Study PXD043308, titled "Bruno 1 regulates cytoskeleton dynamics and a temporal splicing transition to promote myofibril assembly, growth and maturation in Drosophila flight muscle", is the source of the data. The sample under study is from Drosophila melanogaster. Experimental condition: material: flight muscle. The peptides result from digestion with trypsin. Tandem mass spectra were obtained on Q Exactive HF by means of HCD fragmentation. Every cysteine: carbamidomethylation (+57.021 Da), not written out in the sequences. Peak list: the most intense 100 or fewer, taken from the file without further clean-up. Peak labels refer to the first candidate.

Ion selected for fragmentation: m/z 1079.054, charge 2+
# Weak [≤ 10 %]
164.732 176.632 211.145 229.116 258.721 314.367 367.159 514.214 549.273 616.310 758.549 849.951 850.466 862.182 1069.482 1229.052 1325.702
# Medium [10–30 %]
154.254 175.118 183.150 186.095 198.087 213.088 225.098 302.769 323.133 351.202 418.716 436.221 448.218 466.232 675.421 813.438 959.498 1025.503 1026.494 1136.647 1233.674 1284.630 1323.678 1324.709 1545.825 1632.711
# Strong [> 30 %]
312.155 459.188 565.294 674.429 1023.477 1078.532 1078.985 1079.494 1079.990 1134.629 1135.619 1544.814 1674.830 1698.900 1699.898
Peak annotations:
ion	m/z
y3 +GFK	351.20
y6 +PLL	674.43
y10	1134.63
y11 +V	1233.67
y14 +PDV	1544.81
y16 +PG	1698.90
y16(2+)	849.95
b2 +PD	213.09
b3 +V	312.16
b4 +M(ox)	459.19
b10	1023.48
int. PGPD	367.16
int. PGPDVV	565.29
y14+i	1545.83
y16+i	1699.90
Putative IDs: {"PDVM(ox)PGPDVVPTFDPLLGFK": "90%"}
Mods: oxidation on M4
Molecular formula: C101H153N21O29S
Monoisotopic mass: 2156.0864 Da
Explained intensity: 39%
Taxon: Drosophila melanogaster
Precursor neutral mass: 2156.093 Da
Residues whose order the peaks leave open: P1-D2, P5-G6, P7-V9, P11-D14, P15-L17, G18-K20